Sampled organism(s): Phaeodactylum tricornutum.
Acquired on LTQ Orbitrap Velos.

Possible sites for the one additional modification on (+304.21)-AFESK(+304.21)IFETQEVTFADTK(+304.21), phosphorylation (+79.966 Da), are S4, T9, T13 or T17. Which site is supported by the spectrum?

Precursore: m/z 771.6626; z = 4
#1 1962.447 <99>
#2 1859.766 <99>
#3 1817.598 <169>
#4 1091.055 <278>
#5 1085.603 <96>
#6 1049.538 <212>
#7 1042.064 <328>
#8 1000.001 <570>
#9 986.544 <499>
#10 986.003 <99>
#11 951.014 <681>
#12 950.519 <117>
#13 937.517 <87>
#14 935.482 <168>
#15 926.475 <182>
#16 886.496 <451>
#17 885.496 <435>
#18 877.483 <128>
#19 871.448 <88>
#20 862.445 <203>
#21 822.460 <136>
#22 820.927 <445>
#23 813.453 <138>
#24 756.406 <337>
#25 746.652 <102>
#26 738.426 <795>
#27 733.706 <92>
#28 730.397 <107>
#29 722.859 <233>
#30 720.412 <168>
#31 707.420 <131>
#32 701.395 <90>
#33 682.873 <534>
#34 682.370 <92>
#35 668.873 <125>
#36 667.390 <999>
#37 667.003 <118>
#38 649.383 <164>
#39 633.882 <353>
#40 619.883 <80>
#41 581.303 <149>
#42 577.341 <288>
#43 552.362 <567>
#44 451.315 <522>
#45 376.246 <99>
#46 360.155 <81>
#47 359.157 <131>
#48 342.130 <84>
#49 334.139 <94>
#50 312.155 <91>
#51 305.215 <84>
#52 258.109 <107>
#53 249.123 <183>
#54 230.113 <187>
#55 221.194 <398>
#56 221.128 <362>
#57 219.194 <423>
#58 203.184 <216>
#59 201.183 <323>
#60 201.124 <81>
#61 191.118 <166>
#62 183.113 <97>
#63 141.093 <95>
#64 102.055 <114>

(+304.21)-AFES(+79.97)K(+304.21)IFETQEVTFADTK(+304.21), with S4 as the site. What is seen for b6^2 at 682.873, b7^2 at 756.406 and b8^2 at 820.927 fits S4 and does not fit T9. The site that agrees with b6^2 at 682.873, y6 at 986.544 and b11^2 at 1000.001 is S4 and not T13. Ion evidence (y3 at 667.390, y4 at 738.426 and b11^2 at 1000.001) fits S4, not T17.

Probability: 0.99
Interpreted peaks:
mz,ion
451.315,y1 +K(+304.21)
552.362,y2 +T
667.390,y3 +D
738.426,y4 +A
885.496,y5 +F
986.544,y6 +T
1085.603,y7 +V
376.246,b1 +(+304.21)-A
682.873,b6^2
756.406,b7^2 +F
820.927,b8^2 +E
871.448,b9^2 +T
935.482,b10^2 +Q
1000.001,b11^2 +E
1049.538,b12^2 +V
649.383,y3-18
720.412,y4-18
577.341,b5-98^2
633.882,b6-98^2
707.420,b7-98^2
822.460,b9-98^2
862.445,b9-18^2
886.496,b10-98^2
926.475,b10-18^2
951.014,b11-98^2
1091.055,b13-18^2
183.113,VT-18 internal
201.124,VT internal
221.128,TF-28 internal
230.113,TQ internal
249.123,TF internal
258.109,QE internal
334.139,FAD internal
359.157,ETQ internal
102.055,imm E
305.215,whole tag